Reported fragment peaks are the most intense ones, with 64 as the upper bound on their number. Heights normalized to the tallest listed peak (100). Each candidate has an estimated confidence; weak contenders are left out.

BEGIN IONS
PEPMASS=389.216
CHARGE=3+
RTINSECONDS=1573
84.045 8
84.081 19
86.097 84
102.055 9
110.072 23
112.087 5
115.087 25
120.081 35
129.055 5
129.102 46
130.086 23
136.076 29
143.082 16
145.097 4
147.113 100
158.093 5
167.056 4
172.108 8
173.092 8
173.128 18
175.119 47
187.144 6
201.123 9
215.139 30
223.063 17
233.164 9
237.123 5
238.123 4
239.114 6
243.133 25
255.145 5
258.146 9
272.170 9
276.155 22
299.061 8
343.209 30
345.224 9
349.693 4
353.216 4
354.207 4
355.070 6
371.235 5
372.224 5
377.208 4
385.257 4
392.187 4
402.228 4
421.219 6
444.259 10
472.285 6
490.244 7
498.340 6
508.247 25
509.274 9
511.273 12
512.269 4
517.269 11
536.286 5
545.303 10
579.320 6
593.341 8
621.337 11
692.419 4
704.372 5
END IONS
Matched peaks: 175.119 -> y1; 343.209 -> y3; 172.108 -> y3(2+); 444.259 -> y4; 545.303 -> y5; 421.219 -> b3; 508.247 -> b4; 621.337 -> b5; 158.093 -> y1-NH3; 490.244 -> b4-H2O; 704.372 -> b6-H2O; 593.341 -> a5; 86.097 -> imm(L/I); 112.087 -> imm(R-NH3); 136.076 -> imm(Y)
Proposed sequence: RTYSLTTPAR (99%)
Modifications: none; Monoisotopic mass: 1164.6251 Da; Explained intensity: 32%; Protein's organism: Homo sapiens; Measured neutral mass: 1164.626 Da; Order not shown by the fragments: R1-Y3, P8-A9

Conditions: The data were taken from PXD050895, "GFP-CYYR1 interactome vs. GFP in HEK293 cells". Sample organism: Homo sapiens. The sample: strain: HEK293; material: cell lysate; extract: GFP-Trap affinity pull-down. Proteins were digested with trypsin. Spectra from Q Exactive HF-X, fragmentation method HCD.